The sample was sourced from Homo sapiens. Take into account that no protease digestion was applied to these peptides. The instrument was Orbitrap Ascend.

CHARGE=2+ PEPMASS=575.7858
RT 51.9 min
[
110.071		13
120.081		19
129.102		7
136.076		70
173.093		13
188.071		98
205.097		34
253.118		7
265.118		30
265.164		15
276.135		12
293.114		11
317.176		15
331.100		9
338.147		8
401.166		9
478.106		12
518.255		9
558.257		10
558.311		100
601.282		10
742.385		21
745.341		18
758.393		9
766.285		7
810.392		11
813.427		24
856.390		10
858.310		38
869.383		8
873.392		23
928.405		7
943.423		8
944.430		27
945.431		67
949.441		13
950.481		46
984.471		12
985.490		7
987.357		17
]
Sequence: AEHAGVRTYF
Est. probability: 90%
Could also be: -
Modified residues: none; Elemental formula: C52H75N15O15; Theoretical neutral mass: 1149.5567 Da; Mass error: +0.3 ppm; Matched intensity: 25%; Cleavages seen: 4 of 9; Taxon: Homo sapiens; Precursor neutral mass: 1149.557 Da
Peak labels:
mz,ion
742.385,y6
813.427,y7
950.481,y8
338.147,b3
985.490,b9
173.093,a2
110.071,imm(H)
120.081,imm(F)
136.076,imm(Y)